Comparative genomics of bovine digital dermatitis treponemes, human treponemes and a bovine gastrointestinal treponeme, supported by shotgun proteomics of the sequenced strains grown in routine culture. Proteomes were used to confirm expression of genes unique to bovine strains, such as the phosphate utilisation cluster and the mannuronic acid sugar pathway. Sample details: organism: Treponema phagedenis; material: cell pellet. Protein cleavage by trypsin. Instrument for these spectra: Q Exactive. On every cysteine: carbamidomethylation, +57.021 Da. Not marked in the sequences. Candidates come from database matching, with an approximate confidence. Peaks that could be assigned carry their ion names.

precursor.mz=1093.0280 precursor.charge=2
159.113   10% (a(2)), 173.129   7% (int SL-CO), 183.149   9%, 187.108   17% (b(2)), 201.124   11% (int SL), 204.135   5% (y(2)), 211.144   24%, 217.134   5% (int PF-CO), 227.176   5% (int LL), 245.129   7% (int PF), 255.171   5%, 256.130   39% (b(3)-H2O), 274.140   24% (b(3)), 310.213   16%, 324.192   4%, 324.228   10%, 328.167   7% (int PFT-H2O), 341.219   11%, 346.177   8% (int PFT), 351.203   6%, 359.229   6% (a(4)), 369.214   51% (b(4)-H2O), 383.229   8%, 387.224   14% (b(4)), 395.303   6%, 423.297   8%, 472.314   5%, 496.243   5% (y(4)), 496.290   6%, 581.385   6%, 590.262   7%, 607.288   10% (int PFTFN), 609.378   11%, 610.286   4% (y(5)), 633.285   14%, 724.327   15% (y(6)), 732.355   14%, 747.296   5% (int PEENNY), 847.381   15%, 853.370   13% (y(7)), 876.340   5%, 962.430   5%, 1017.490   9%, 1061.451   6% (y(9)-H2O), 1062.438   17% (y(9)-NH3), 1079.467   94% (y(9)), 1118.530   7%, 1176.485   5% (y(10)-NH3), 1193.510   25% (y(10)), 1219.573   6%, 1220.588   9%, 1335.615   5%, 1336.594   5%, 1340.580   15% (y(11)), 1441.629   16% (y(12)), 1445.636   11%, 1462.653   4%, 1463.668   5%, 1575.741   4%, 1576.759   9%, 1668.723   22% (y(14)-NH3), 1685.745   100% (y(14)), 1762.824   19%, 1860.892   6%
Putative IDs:
1) SVSLLPFTFNPEENNYEGK | 0.99
Modified residues: none | Formula: C99H145N23O33 | Theoretical neutral mass: 2184.0375 Da | Error: +1.8 ppm | Backbone bonds with an ion: 13 of 18 | Measured neutral mass: 2184.041 Da
Another precursor seems to contribute: IPIVWLQDTTGIDVGNDAEK, 2+, precursor 1092.57. Ions: 211.144 b(2), 324.228 b(3), 423.297 b(4), 609.378 b(5), 633.285 y(6), 732.355 y(7), 847.381 y(8), 1017.490 y(10), 1118.530 y(11), 1860.892 y(17)